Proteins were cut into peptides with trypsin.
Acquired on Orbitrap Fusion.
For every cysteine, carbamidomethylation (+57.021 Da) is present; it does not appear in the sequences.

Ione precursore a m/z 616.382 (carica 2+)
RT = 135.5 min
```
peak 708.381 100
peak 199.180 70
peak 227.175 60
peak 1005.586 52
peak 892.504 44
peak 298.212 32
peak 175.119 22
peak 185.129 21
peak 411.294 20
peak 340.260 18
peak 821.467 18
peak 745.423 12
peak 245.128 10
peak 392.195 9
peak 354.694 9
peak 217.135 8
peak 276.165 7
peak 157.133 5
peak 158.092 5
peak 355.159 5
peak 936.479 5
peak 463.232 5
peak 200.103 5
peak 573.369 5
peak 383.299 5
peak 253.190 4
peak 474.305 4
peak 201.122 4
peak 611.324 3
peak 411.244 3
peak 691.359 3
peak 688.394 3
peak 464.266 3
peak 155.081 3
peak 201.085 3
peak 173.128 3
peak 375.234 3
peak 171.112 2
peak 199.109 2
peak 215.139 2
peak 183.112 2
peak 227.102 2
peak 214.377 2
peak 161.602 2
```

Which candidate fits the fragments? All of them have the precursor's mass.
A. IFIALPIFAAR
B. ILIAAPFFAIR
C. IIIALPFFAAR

C
Compare the matched b and y ions: 2 for A, 8 for B and 11 for C.

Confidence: 99%
Peak assignments: internal IA-CO (157.133) | y1-NH3+ (158.092) | y1+ (175.119) | internal IA (185.129) | a2+ (199.180) | internal PF-CO (217.135) | b2+ (227.175) | internal PF (245.128) | internal IIA (298.212) | b3+ (340.260) | y6++ (354.694) | a4+ (383.299) | internal PFF (392.195) | b4+ (411.294) | internal PFFA (463.232) | y4+ (464.266) | y5+ (611.324) | y6-NH3+ (691.359) | y6+ (708.381) | y7+ (821.467) | y8+ (892.504) | y9+ (1005.586)